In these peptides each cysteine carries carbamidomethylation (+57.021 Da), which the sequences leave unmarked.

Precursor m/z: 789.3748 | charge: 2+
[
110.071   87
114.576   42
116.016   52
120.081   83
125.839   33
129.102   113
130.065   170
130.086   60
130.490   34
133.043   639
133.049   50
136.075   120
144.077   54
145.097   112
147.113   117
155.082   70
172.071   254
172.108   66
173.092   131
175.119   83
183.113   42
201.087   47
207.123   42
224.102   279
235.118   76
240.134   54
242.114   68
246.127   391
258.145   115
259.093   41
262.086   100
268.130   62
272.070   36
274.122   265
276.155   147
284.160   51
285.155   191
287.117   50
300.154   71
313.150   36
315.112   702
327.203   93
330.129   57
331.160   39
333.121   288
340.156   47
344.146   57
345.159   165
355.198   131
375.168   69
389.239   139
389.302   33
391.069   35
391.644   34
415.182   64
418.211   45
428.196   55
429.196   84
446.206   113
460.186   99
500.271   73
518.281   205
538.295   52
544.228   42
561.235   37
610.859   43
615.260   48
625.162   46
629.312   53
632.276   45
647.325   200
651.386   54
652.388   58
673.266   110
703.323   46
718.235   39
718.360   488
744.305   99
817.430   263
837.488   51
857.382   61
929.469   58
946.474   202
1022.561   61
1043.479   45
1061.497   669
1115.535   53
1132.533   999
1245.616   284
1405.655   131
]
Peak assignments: 1132.533 y10 | 315.112 b3-H2O | 1061.497 y9 | 133.043 immonium C(cam) | 718.360 y6 | 246.127 internal CL-CO | 333.121 b3 | 1245.616 y11 | 274.122 internal CL | 817.430 y7 | 518.281 y4 | 946.474 y8 | 647.325 y5 | 345.159 internal CLA | 276.155 y2 | 389.239 y3 | 173.092 b2 | 1405.655 y12 | 147.113 y1 | 258.145 y2-H2O | 129.102 y1-H2O | 446.206 b4 | 145.097 a2 | 262.086 internal TC | 460.186 internal CLAD | 429.196 internal LADE | 500.271 y4-H2O | 300.154 internal LAD | 155.082 b2-H2O | 375.168 internal TCL | 415.182 internal ADEV | 130.086 y1-NH3 | 344.146 internal DEV | 330.129 internal AEE | 428.196 b4-H2O | 629.312 y5-H2O | 201.087 internal AE | 703.323 y12^2+ | 1043.479 y9-H2O | 418.211 a4 | 632.276 b6 | 259.093 internal EE
ID: ATCLADEVAEEIEK, 90%
Modified residues: only the fixed ones
Calculated monoisotopic mass: 1576.7291 Da
Mass error: +3.8 ppm
Intensity explained: 70%
Backbone bonds with an ion: 12 of 13
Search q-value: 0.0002
From protein: Uncharacterized GPI-anchored protein At5g19230-like domain-containing protein (LOC100306255, C6SYM8)
Species: Glycine max
Neutral mass: 1576.735 Da
Order taken from the database: A1-T2

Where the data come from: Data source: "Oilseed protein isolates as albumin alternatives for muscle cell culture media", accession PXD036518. Sample details: organism: Glycine max; material: soybean protein isolate; extract: alkaline extraction, acid precipitation, soluble at pH 7.2, ultrafiltration 3 kDa. The proteins underwent trypsin digestion. The spectra come from Orbitrap Exploris 480, and fragmentation was by HCD.